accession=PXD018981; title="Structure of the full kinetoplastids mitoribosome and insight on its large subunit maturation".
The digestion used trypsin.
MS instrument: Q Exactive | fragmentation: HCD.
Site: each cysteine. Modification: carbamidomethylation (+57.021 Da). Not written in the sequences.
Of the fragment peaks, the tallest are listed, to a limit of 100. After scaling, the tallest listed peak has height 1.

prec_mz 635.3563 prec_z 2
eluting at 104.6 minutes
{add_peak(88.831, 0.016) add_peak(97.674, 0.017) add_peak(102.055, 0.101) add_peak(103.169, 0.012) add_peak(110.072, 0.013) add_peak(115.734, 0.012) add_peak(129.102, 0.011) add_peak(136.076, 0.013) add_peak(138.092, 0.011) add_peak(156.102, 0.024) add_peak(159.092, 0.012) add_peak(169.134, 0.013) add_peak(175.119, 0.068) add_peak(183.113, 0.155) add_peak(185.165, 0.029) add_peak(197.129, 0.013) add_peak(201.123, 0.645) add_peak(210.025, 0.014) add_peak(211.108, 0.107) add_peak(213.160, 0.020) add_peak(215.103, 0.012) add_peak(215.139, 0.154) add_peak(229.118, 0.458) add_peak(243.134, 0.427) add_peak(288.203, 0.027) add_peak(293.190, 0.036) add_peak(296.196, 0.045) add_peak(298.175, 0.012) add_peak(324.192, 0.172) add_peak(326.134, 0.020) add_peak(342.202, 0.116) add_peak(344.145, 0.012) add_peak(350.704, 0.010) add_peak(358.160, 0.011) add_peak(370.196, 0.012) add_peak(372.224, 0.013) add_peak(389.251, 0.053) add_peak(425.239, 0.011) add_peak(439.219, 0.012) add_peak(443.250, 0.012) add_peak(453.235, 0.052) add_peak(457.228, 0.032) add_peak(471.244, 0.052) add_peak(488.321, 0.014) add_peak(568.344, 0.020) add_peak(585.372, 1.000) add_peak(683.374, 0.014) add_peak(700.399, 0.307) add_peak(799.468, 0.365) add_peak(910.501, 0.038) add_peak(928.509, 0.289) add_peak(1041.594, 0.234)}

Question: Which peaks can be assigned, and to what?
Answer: 175.12 = y1; 288.20 = y2; 389.25 = y3; 488.32 = y4; 585.37 = y5; 293.19 = y5++; 700.40 = y6; 350.70 = y6++; 799.47 = y7; 928.51 = y8; 1041.59 = y9; 229.12 = b2; 342.20 = b3; 471.24 = b4; 372.22 = y3-NH3; 568.34 = y5-NH3; 683.37 = y6-NH3; 910.50 = y8-H2O; 211.11 = b2-H2O; 324.19 = b3-H2O; 453.24 = b4-H2O; 102.06 = a1; 201.12 = a2; 443.25 = a4; 169.13 = int. PV-CO; 185.17 = int. VL-CO; 197.13 = int. PV; 213.16 = int. VL; 215.10 = int. VD; 215.14 = int. TL; 243.13 = int. LE; 298.18 = int. PVT; 326.13 = int. EVD-H2O; 344.15 = int. EVD; 457.23 = int. LEVD

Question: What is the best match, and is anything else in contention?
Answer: EVLEVDPVTLR [99%]

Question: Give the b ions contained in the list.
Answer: b2, b3 and b4.

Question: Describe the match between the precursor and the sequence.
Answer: Since the calculated m/z is 635.3561, the error works out to +0.3 ppm.